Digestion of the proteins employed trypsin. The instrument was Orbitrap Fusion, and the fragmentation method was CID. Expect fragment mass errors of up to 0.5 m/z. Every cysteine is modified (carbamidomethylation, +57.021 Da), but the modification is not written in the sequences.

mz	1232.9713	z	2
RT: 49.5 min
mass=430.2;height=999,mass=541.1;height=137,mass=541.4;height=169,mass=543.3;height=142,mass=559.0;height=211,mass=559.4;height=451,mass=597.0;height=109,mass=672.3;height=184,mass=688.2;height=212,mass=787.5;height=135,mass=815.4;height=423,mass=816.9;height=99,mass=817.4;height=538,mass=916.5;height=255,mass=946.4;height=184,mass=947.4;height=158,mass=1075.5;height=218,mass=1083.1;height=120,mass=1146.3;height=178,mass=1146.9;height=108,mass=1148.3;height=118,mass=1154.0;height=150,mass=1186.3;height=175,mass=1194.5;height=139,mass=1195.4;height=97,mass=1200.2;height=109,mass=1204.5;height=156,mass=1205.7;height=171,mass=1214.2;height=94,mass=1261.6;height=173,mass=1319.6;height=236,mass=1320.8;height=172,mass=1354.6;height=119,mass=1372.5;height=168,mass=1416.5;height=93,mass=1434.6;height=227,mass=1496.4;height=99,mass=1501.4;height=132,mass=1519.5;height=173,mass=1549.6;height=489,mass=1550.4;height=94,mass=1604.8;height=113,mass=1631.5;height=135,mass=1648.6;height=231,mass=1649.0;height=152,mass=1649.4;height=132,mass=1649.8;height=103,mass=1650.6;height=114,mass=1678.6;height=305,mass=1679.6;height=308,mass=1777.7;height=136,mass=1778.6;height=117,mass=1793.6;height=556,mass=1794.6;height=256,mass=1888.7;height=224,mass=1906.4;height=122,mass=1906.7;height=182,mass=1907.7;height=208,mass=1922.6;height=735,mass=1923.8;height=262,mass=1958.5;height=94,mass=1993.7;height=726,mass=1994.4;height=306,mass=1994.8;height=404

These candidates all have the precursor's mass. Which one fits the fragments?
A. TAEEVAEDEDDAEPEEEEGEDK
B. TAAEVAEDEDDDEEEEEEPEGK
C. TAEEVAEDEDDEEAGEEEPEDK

B; TAAEVAEDEDDDEEEEEEPEGK. Matched b and y ion counts: 5 for A, 25 for B and 3 for C.

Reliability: very high
Peak labels: y4 (430.2), b6 (543.3), y5 (559.4), b7 (672.3), y6 (688.2), b8 (787.5), y7 (817.4), b9 (916.5), y8 (946.4), y9 (1075.5), b11 (1146.3), y20²⁺ (1146.9), y10 (1204.5), b12 (1261.6), y11 (1319.6), y11 iso1 (1320.8), b13-H2O (1372.5), y12-H2O (1416.5), y12 (1434.6), b14 (1519.5), y13 (1549.6), y13 iso1 (1550.4), b15 (1648.6), y14 (1678.6), y14 iso1 (1679.6), b16 (1777.7), b16 iso1 (1778.6), y15 (1793.6), y15 iso1 (1794.6), b17-H2O (1888.7), b17 (1906.7), b17 iso1 (1907.7), y16 (1922.6), y16 iso1 (1923.8), y17 (1993.7)